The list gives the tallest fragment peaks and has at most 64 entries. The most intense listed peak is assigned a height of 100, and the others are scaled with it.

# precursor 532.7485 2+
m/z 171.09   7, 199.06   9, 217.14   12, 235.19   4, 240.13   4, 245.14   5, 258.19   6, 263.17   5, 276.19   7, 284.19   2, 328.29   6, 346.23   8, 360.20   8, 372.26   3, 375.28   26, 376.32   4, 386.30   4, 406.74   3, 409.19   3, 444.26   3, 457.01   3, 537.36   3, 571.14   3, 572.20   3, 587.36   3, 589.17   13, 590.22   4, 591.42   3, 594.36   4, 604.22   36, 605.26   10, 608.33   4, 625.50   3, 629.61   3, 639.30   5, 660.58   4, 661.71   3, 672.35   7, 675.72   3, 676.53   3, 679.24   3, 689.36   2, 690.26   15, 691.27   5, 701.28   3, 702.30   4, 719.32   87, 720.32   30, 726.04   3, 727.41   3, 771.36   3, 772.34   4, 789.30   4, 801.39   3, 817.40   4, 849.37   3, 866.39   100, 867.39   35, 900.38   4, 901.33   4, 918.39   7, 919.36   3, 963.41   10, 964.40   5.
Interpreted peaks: 276.19 -> y2+; 375.28 -> y3+; 604.22 -> y5+; 719.32 -> y6+; 360.20 -> y6++; 866.39 -> y7+; 963.41 -> y8+; 199.06 -> b2+; 346.23 -> b3+; 690.26 -> b6+; 789.30 -> b7+; 918.39 -> b8+; 258.19 -> y2-H2O+; 587.36 -> y5-NH3+; 701.28 -> y6-H2O+; 702.30 -> y6-NH3+; 849.37 -> y7-NH3+; 672.35 -> b6-H2O+; 771.36 -> b7-H2O+; 772.34 -> b7-NH3+; 900.38 -> b8-H2O+; 171.09 -> a2+; 376.32 -> y3+ M+1; 605.26 -> y5+ M+1; 691.27 -> b6+ M+1; 720.32 -> y6+ M+1; 867.39 -> y7+ M+1; 919.36 -> b8+ M+1; 964.40 -> y8+ M+1
Hits:
* TPFDNDVEK, 0.99
Mods: none
Calculated mass: 1063.4822 Da
Share of listed intensity explained: 77%
Cleavages seen: 7 of 8
Protein: YusX protein (yusX, Q6MHE7)
Measured neutral mass: 1063.482 Da
Order not shown by the fragments: N5-D6

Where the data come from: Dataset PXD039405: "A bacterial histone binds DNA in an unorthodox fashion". Sample conditions: organism: Bdellovibrio bacteriovorus; material: cells; extract: sucrose gradient top fraction (soluble cytosolic proteins); method: LTQ Orbitrap Velos, CID, 120 min stepped gradient. Protease used: trypsin. The data were collected using CID fragmentation. MS2 resolution: low (0.5 m/z tolerance).